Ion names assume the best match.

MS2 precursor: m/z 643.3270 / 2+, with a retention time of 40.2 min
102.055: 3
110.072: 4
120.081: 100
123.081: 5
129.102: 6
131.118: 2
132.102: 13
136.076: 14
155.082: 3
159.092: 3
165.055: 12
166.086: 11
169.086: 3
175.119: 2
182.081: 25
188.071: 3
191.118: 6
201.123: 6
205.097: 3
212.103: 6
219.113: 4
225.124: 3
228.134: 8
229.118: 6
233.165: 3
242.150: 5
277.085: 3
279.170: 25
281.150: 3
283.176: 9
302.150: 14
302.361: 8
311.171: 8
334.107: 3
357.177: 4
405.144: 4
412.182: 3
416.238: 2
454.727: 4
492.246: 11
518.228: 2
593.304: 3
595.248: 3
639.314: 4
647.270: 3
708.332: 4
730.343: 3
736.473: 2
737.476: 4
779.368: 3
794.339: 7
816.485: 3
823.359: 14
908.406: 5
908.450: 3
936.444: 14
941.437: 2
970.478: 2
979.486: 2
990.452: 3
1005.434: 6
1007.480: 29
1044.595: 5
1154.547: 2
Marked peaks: F immonium at 120.081, b9 at 1007.480, y2 at 279.170, b7 at 823.359, b8 at 936.444, y1 at 132.102, internal LN at 228.134, a2 at 201.123, internal AF-CO at 191.118, b2 at 229.118, b6 at 708.332, H immonium at 110.072, internal ELN at 357.177, internal AF at 219.113, b5 at 593.304, E immonium at 102.055, b7++ at 412.182, a8 at 908.450, b9-NH3 at 990.452, a9 at 979.486, b10 at 1154.547
Candidates, best first:
1) VELNHDDIAFL (very strong)
Mods: none | Elemental formula: C58H88N14O19 | Calculated mass: 1284.6350 Da | Explained intensity: 52% | Bonds covered: 7 of 10 | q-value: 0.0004 | Peptide ends: one end was not made by the enzyme

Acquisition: Biological source: Legionella pneumophila. Cleaved with trypsin. Instrument used: Q Exactive. Fragmentation used: HCD.